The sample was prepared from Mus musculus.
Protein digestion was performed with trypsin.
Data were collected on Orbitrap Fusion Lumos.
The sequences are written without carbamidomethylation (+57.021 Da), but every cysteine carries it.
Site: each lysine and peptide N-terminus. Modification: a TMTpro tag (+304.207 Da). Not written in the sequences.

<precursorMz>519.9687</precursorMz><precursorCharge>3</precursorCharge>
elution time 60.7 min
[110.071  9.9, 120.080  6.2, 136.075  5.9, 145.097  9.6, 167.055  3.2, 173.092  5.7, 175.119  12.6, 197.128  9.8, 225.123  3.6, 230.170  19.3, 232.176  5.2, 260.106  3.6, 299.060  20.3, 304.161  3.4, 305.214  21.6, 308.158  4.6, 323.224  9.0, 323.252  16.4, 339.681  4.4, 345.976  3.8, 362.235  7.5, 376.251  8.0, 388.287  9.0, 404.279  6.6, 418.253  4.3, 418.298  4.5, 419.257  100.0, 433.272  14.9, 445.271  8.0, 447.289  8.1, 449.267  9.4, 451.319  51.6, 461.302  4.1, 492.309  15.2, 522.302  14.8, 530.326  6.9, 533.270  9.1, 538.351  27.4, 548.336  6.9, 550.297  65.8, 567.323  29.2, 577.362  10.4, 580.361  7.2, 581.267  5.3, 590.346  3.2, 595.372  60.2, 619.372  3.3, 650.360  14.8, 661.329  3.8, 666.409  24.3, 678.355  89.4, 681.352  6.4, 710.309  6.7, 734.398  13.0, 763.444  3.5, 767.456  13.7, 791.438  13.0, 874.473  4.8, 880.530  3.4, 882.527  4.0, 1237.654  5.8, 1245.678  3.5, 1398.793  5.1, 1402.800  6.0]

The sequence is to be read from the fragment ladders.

Precursor m/z = 519.9687, charge = 3+, neutral mass = 1556.884 Da.

y ladder from the C-terminus, baseline water + proton = 19.018:
y1 451.319: +432.301 = K(+304.21)
y2 538.351: +87.032 = S
y3 595.372: +57.021 = G
y4 666.409: +71.037 = A
y5 767.456: +101.047 = T
Last y ion to whole peptide (MH+): 790.44 = a stretch of undetermined residues

b ladder, starting at 1.007 for a proton, read from the N-terminus:
b1 419.257: +418.250 = N with the terminal +304.21
b2 550.297: +131.040 = M
b3 678.355: +128.058 = Q
b4 791.438: +113.083 = L/I

Assigned peptide NMQLTAGSK, theoretical mass 1556.884 Da. These steps cannot tell L from I.

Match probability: 99%
Ions assigned:
- TA-CO internal, 145.097
- TA internal, 173.092
- MQ internal, 260.106
- cleaved tag, 305.214
- b1, 419.257
- y1, 451.319
- a2, 522.302
- b2-NH3, 533.270
- y2, 538.351
- b2, 550.297
- y3-H2O, 577.362
- y3, 595.372
- a3, 650.360
- b3-NH3, 661.329
- y4, 666.409
- b3, 678.355
- a4, 763.444
- y5, 767.456
- b4, 791.438
- b5-H2O, 874.473